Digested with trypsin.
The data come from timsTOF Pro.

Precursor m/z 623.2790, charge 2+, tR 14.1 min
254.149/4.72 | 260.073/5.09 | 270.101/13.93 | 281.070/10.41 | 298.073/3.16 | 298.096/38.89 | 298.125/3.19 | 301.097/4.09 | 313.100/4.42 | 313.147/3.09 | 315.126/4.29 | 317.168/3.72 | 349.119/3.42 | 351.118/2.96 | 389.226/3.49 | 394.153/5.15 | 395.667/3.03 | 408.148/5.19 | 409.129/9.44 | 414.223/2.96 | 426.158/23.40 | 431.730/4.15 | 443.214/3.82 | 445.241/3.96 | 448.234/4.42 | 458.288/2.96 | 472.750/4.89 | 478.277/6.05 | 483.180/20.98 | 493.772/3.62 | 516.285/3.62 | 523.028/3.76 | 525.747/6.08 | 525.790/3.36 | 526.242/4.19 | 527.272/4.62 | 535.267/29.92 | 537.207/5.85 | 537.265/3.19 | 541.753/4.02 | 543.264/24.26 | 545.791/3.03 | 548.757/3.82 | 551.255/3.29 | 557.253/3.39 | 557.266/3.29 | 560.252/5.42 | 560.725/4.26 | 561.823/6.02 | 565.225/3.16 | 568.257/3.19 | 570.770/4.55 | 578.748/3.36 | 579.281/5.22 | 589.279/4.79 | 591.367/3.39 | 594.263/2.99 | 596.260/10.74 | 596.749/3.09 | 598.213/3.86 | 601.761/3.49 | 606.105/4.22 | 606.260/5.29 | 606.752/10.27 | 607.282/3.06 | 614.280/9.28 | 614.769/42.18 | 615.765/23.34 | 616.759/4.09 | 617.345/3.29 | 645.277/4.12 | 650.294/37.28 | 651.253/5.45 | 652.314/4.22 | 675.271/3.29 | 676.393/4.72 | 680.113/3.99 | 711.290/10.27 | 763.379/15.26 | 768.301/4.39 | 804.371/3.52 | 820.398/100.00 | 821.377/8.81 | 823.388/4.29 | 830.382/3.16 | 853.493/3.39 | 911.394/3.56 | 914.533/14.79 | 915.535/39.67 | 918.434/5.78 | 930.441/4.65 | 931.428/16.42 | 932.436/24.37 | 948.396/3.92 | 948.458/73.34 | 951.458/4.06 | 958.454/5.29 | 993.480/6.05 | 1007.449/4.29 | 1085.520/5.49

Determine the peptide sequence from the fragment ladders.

Converting the precursor at m/z 623.2790 (2+) to neutral mass gives 1244.543 Da.

Starting from water plus a proton (19.018), the y series reads from the C-terminus:
y ion 448.234: +429.216 = a gap, left open
y ion 535.267: +87.033 = S
y ion 650.294: +115.027 = D
y ion 763.379: +113.085 = L/I
y ion 820.398: +57.019 = G
y ion 948.458: +128.060 = Q
y ion 1085.520: +137.062 = H
Spacing between the final y ion and MH+: 160.03 = C(+57.02)

b series from the N-terminal end, starting value H+ (1.007):
b2 298.096: +297.089 = a gap, perhaps C(+57.02) + H
b3 426.158: +128.062 = Q
b4 483.180: +57.022 = G
b5 596.260: +113.080 = L/I
b6 711.290: +115.030 = D
b8 911.394: +200.104 = a gap, perhaps L/I + S, or T + V
Subtracting water and the last b ion from MH+: 316.15 = a gap, perhaps C(+57.02) + R

Joining the ladders at b 911.394 and y 448.234: 113.07 = L/I

So far the sequence reads C(+57.02)HQGLDSL[316.15], with masses in place of the unread parts. Leu and Ile weigh the same, so both are written L.

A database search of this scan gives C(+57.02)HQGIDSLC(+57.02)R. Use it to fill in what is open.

316.15 = C(+57.02)R (calculated 316.132)
Calculated mass 1244.539 Da; observed 1244.543 Da.

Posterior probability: 0.99
Ion assignments:
| m/z | ion |
|---|---|
| 448.234 | y(3) |
| 535.267 | y(4) |
| 650.294 | y(5) |
| 763.379 | y(6) |
| 820.398 | y(7) |
| 948.458 | y(8) |
| 1085.520 | y(9) |
| 543.264 | y(9)++ |
| 298.096 | b(2) |
| 426.158 | b(3) |
| 483.180 | b(4) |
| 596.260 | b(5) |
| 711.290 | b(6) |
| 911.394 | b(8) |
| 930.441 | y(8)-H2O |
| 931.428 | y(8)-NH3 |
| 408.148 | b(3)-H2O |
| 409.129 | b(3)-NH3 |
| 270.101 | a(2) |
| 614.280 | prec-H2O++ |
| 614.769 | prec-NH3++ |